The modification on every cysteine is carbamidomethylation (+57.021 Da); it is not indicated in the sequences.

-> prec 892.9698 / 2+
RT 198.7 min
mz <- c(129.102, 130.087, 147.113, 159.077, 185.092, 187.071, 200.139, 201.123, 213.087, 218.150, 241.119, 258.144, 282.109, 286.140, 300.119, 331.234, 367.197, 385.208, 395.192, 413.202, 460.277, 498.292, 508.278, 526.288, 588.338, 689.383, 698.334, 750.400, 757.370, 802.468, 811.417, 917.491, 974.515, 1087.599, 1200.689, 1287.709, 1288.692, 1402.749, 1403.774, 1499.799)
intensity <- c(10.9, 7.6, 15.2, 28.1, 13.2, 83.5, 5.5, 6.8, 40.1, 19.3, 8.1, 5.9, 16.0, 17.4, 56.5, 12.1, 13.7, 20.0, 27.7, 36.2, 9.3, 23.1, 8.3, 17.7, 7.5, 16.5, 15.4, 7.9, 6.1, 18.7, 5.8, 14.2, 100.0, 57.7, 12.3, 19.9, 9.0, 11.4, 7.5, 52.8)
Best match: DAVPDSLLGDLTQQ(deam)LAK (95%)
PTMs: deamidation on Q14 | Matched intensity: 86% | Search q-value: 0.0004 | Residues the ladder does not order: D1-A2
Marked peaks: y1-H2O (129.102), y1-NH3 (130.087), y1 (147.113), a2 (159.077), internal PD-CO (185.092), b2 (187.071), y2-H2O (200.139), y2-NH3 (201.123), internal PD (213.087), y2 (218.150), a3 (258.144), internal PDS-H2O (282.109), b3 (286.140), internal PDS (300.119), y3 (331.234), internal PDSL (413.202), y4 (460.277), internal PDSLL (526.288), y5 (588.338), y6 (689.383), b7 (698.334), y14++ (750.400), y7 (802.468), b8 (811.417), y8 (917.491), y9 (974.515), y10 (1087.599), y11 (1200.689), y12 (1287.709), y13 (1402.749), y14 (1499.799)

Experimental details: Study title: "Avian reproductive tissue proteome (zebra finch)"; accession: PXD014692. The sample analysed here came from Taeniopygia guttata. Recorded for this sample: run type: fraction series; extract: RIPA buffer protein extract, SDS-PAGE in-gel tryptic digest. Proteins were cut into peptides with trypsin. Setup: Q Exactive, HCD.